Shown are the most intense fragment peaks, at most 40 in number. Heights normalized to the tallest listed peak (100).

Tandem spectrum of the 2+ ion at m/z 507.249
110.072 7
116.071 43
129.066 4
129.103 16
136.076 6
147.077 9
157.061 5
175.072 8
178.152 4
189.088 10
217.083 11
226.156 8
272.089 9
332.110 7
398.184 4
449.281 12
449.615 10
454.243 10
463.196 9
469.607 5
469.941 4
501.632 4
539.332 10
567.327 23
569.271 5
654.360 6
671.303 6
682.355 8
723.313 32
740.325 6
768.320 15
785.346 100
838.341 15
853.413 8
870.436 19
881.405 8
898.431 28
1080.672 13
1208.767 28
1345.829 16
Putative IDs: {"SEDPKNNIP": "98%"}
Modifications: none; Explained intensity: 52%; Cleavages seen: 5 of 8
Assigned peaks:
116.071,y1
217.083,b2
332.110,b3
671.303,b6
785.346,b7
898.431,b8
768.320,b7-17
881.405,b8-17
189.088,a2
870.436,a8
226.156,internal-PK
454.243,internal-PKNN
567.327,internal-PKNNI

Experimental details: The specimen is from Homo sapiens. The samples were not digested with a protease. Run on Orbitrap Fusion Lumos.